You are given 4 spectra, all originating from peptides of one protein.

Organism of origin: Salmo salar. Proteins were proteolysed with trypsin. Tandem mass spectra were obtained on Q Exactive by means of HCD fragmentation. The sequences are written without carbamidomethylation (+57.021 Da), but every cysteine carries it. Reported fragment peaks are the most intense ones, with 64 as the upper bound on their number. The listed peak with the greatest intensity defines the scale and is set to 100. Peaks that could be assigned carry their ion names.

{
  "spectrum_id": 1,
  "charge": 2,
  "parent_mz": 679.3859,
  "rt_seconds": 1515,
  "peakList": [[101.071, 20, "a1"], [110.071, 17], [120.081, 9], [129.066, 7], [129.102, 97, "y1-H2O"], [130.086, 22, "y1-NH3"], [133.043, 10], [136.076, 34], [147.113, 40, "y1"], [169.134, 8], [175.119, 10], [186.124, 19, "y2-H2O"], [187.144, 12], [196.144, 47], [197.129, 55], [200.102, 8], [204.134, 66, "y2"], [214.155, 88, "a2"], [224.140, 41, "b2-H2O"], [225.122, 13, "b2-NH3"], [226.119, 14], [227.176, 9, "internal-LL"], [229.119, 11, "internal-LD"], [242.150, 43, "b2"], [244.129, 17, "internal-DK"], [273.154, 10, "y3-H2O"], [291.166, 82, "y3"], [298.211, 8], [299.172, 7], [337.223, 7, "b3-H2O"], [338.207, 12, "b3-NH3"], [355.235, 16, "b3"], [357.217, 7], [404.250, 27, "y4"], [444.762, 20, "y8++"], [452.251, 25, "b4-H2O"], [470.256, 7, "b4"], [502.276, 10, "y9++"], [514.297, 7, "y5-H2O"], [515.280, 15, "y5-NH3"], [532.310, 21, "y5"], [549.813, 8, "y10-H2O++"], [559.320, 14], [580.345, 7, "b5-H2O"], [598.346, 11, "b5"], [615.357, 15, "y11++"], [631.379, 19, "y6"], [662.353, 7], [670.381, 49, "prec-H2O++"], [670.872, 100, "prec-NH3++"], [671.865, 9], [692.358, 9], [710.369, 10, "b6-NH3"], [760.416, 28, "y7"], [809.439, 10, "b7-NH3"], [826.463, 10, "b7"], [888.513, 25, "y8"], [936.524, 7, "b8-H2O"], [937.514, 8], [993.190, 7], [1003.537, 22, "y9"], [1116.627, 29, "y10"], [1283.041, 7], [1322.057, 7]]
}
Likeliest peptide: QLLDKEVQLSGK
How sure: near certain
Lower-ranked matches: none

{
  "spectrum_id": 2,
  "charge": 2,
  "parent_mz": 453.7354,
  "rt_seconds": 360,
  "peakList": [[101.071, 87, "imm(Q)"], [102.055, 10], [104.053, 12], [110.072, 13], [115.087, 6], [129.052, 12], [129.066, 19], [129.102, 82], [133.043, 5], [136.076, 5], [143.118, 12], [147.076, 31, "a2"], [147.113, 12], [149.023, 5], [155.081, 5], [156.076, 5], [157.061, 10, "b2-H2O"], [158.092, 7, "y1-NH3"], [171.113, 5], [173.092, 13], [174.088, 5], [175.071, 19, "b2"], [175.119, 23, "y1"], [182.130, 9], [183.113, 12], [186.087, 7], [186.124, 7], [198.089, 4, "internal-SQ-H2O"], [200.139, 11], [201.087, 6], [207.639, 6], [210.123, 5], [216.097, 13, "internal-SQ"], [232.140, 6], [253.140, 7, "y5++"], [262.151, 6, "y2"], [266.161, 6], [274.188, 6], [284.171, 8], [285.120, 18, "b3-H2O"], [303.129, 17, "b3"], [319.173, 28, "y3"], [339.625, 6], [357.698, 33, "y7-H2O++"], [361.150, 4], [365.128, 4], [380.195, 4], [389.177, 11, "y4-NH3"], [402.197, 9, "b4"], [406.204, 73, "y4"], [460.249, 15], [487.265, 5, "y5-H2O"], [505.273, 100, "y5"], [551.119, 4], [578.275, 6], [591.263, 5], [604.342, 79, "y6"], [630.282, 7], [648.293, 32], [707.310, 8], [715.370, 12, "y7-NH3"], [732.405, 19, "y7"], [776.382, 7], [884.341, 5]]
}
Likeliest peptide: SSQVVSGSR
How sure: near certain
Lower-ranked matches: none

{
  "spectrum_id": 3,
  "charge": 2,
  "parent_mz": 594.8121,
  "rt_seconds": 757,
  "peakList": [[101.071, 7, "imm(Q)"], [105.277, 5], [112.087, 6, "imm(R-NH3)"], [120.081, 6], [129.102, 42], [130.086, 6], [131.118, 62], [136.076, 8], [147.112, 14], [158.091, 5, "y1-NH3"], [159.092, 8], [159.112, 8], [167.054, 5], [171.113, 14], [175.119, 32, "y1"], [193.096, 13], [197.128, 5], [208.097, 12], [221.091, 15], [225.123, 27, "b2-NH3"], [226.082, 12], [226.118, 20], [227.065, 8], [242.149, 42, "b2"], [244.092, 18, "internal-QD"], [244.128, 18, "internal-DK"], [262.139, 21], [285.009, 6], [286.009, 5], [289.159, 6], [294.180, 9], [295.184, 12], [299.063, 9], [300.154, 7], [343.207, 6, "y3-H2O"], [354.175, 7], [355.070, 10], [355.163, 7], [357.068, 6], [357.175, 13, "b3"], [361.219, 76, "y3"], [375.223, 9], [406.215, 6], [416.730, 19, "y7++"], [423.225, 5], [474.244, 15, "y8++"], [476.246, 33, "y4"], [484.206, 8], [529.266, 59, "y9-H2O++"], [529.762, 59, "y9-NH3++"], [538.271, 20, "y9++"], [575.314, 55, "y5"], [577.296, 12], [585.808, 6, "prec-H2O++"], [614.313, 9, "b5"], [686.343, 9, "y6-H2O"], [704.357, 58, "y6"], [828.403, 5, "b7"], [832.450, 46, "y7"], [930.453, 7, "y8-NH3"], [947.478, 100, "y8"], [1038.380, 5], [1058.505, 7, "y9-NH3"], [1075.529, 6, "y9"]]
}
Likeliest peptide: IQDKEVDVSR
How sure: near certain
Lower-ranked matches: none

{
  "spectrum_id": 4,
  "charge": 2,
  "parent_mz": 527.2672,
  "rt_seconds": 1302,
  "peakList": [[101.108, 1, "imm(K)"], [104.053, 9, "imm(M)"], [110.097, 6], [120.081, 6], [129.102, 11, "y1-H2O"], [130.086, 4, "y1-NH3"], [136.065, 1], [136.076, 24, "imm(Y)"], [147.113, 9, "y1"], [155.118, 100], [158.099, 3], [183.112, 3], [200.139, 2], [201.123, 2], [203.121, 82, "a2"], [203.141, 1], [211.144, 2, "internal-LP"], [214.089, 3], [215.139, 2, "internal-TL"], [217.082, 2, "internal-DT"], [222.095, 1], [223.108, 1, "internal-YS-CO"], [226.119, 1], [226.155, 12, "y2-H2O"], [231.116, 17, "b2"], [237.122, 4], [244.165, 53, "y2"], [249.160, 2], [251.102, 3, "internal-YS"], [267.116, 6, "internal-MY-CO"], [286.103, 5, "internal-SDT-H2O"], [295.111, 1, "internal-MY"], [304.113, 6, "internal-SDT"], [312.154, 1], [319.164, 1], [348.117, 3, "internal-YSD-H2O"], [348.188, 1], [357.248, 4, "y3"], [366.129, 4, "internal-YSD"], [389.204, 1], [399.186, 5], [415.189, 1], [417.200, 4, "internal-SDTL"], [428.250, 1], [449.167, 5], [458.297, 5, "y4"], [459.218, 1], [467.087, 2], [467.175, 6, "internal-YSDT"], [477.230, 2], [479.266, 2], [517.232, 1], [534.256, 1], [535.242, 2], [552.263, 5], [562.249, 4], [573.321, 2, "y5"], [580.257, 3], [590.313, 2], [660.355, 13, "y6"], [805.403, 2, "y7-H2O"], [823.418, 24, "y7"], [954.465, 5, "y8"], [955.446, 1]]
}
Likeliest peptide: VMYSDTLPK
How sure: near certain
Lower-ranked matches: none

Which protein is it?
Inter-alpha-trypsin inhibitor heavy chain H3 isoform X1 (LOC106565161, A0A1S3L906).

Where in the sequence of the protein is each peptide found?
VMYSDTLPK (508-516), QLLDKEVQLSGK (539-550), SSQVVSGSR (600-608), IQDKEVDVSR (862-871).

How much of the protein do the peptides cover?
40 of 908 residues covered (4%).